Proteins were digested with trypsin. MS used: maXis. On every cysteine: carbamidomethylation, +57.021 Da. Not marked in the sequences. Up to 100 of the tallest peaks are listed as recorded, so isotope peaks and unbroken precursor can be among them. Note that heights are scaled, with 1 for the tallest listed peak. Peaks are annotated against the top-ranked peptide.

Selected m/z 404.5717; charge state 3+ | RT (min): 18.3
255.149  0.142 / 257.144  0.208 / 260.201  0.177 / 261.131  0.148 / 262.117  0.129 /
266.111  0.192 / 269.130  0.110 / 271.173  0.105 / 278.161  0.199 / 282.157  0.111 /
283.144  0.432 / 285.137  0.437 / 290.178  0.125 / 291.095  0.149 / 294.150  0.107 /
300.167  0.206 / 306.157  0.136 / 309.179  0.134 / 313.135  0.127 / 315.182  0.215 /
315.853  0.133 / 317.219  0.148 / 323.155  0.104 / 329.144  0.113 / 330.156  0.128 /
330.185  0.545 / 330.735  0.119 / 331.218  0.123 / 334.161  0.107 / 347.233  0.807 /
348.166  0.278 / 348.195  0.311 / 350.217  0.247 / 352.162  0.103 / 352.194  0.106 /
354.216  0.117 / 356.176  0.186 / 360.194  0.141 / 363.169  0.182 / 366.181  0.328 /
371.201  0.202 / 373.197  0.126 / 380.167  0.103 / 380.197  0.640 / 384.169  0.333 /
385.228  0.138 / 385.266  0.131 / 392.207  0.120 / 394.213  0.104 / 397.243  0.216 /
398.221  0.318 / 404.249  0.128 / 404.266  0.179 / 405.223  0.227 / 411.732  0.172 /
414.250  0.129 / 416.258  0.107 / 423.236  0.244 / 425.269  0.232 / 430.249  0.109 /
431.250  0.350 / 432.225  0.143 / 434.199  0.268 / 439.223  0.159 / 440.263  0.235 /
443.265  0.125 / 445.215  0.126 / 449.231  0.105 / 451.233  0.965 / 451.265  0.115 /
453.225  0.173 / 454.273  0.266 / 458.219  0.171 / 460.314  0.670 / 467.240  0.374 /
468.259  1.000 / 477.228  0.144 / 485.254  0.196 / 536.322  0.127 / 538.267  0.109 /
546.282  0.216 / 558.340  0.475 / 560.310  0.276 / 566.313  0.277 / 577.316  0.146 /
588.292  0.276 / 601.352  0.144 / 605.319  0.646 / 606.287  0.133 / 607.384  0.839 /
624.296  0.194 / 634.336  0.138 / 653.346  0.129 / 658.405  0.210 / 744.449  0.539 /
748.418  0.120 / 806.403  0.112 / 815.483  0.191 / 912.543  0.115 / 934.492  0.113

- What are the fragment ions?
  260.201: y2; 282.157: b3-H2O; 283.144: b3-NH3; 300.167: b3; 306.157: internal-PAH; 330.185: internal-FIS-H2O; 347.233: y3; 348.195: internal-FIS; 356.176: internal-AHF; 380.197: b4-NH3; 398.221: internal-HFI; 440.263: a5; 451.233: b5-NH3; 453.225: internal-PAHF; 460.314: y4; 468.259: b5; 485.254: internal-HFIS; 566.313: internal-PAHFI; 588.292: b6-NH3; 605.319: b6; 607.384: y5; 653.346: internal-PAHFIS; 744.449: y6; 815.483: y7; 912.543: y8; 934.492: b9-H2O

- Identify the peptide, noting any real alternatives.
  {"KGNPAHFISIK": "99%"}